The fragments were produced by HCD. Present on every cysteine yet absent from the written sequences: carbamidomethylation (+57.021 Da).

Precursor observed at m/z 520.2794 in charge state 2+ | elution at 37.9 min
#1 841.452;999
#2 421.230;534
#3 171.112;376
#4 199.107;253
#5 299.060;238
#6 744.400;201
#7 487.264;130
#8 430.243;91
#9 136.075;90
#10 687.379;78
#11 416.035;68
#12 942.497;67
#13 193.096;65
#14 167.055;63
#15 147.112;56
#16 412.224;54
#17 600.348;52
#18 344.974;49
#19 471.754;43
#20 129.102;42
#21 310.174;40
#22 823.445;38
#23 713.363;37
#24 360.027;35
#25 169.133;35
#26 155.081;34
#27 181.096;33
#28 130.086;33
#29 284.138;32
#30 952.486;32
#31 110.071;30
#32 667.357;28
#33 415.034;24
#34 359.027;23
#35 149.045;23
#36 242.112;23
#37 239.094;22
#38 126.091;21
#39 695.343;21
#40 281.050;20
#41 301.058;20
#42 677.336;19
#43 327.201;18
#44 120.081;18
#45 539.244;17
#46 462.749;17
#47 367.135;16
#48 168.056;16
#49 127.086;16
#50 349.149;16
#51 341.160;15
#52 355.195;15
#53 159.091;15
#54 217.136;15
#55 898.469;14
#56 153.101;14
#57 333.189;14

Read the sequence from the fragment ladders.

Taking the precursor at m/z 520.2794 with its charge of 2+, we get a neutral mass of 1038.544 Da.

y ladder, read from the C-terminal end, beginning with water plus a proton (19.018):
y1 147.112: +128.094 = K
y2 333.189: +186.077 = W
y3 430.243: +97.054 = P
y4 487.264: +57.021 = G
y5 600.348: +113.084 = L/I
y6 687.379: +87.031 = S
y7 744.400: +57.021 = G
y8 841.452: +97.052 = P
y9 942.497: +101.045 = T
Intact peptide (MH+) less the final y ion: 97.05 = P

Answer: the peptide is PTPGSLGPWK, with calculated mass 1038.550 Da. The ladders do not distinguish L from I.

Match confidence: 99%
Interpreted peaks: y1 (147.112), y2 (333.189), y3 (430.243), y4 (487.264), y5 (600.348), y6 (687.379), y7 (744.400), y8 (841.452), y8(2+) (421.230), y9 (942.497), y9(2+) (471.754), b2 (199.107), y1-H2O (129.102), y1-NH3 (130.086), y8-H2O (823.445), y8-H2O(2+) (412.224), y9-H2O(2+) (462.749), b2-H2O (181.096), a2 (171.112), int(PG-CO) (127.086), int(PG) (155.081), int(PGS) (242.112), int(PW) (284.138), int(GPW) (341.160), int(PGSL) (355.195), imm W (159.091)